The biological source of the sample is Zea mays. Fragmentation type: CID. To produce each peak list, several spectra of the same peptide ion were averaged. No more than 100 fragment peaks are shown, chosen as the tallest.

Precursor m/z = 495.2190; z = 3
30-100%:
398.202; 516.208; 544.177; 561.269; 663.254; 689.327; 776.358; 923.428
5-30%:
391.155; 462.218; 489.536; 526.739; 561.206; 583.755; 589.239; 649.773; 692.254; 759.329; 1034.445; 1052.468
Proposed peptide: WMNEFSQYHNK (confidence 99%)
PTMs: none; Formula: C67H90N18O19S
Marked peaks:
y4: 561.269
y5: 689.327
y6: 776.358
y7: 923.428
y7++: 462.218
y8: 1052.468
y8++: 526.739
y9++: 583.755
b4: 561.206
y6-NH3: 759.329
y8-H2O: 1034.445
b4-NH3: 544.177
parent-NH3+++: 489.536
internal NEF: 391.155
internal SQYH: 516.208